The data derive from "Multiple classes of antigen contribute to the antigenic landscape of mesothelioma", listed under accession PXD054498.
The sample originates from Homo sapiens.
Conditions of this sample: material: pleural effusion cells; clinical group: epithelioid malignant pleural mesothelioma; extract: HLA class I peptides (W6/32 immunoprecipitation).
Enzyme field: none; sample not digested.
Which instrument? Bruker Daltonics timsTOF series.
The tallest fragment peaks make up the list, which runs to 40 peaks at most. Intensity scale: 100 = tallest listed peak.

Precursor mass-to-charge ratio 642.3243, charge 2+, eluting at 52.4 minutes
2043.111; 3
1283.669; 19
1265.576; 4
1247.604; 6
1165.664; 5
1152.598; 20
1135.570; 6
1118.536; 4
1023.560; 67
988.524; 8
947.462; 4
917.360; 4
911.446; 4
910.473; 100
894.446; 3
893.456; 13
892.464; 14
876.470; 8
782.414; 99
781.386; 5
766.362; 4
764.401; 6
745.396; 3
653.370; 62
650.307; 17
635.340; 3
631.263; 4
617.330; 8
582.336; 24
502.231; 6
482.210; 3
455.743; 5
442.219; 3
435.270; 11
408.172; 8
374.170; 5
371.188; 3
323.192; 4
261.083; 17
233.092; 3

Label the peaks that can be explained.
- 435.270: y3
- 582.336: y4
- 653.370: y5
- 782.414: y6
- 910.473: y7
- 455.743: y7++
- 1023.560: y8
- 1152.598: y9
- 261.083: b2
- 374.170: b3
- 502.231: b4
- 631.263: b5
- 1118.536: b9
- 764.401: y6-H2O
- 892.464: y7-H2O
- 893.456: y7-NH3
- 1135.570: y9-NH3
- 233.092: a2
- 371.188: internal EIQ
- 894.446: y7-NH3 M+1

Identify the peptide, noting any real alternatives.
{"MEIQEAFLRF": "near certain"}